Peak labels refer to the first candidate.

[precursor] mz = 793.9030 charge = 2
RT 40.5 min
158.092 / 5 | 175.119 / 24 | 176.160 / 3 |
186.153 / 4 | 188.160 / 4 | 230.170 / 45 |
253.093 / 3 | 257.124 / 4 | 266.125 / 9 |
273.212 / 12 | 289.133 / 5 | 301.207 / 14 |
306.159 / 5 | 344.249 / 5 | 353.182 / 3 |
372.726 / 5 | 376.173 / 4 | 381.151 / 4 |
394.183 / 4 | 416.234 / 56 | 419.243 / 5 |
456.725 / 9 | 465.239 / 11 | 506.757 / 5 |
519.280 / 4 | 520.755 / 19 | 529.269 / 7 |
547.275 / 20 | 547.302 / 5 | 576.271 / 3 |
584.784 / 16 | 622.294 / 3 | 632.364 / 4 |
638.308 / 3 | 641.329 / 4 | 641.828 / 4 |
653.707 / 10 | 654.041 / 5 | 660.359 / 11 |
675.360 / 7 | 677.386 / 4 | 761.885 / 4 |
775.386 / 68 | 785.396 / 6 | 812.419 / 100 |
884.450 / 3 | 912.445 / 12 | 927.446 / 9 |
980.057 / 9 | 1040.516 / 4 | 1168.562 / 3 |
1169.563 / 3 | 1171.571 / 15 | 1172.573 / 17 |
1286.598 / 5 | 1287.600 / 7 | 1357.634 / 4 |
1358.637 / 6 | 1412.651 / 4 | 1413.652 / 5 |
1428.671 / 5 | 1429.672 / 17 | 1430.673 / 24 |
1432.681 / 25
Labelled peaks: 175.119 (y1 +R) | 306.159 (y2 +M) | 419.243 (y3 +L) | 547.302 (y4 +Q) | 675.360 (y5 +Q) | 812.419 (y6 +H) | 927.446 (y7 +D) | 1171.571 (y9 +MI) | 1286.598 (y10 +D) | 301.207 (b1 +[+229.1629]-A) | 416.234 (b2 +D) | 547.275 (b3 +M) | 660.359 (b4 +I) | 775.386 (b5 +D) | 912.445 (b6 +H) | 456.725 (b6^2) | 520.755 (b7^2 +Q) | 1168.562 (b8 +Q) | 584.784 (b8^2) | 641.329 (b9^2 +L) | 158.092 (y1-17) | 289.133 (y2-17) | 529.269 (b3-18) | 576.271 (b8-17^2) | 273.212 (a1) | 519.280 (a3) | 632.364 (a4) | 884.450 (a6) | 785.396 (parent-17^2) | 253.093 (int. DH) | 257.124 (int. QQ) | 266.125 (int. HQ) | 381.151 (int. DHQ) | 394.183 (int. HQQ) | 230.170 (tag ion) | 641.828 (b9^2 13C) | 1169.563 (b8 13C) | 1172.573 (y9 13C) | 1287.600 (y10 13C)
Match: [+229.1629]-ADMIDHQQLMR (99%)
Elemental formula: C63[13C]4H112N19[15N]O20S2 | Calculated monoisotopic mass: 1585.7908 Da | Mass error: +0.4 ppm | Explained intensity: 76% | Backbone bonds with an ion: 10 of 10 | Precursor neutral mass: 1585.791 Da | Order taken from the database: none

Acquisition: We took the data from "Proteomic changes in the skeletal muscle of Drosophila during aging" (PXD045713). The sample was prepared from Drosophila melanogaster. Recorded for this sample: run type: fraction series; strain: w1118; material: thorax (skeletal muscle), male; mixed conditions: age 1 week and 8 weeks; fraction: 14. The peptides result from digestion with trypsin. Spectra were recorded on Orbitrap Fusion using HCD fragmentation.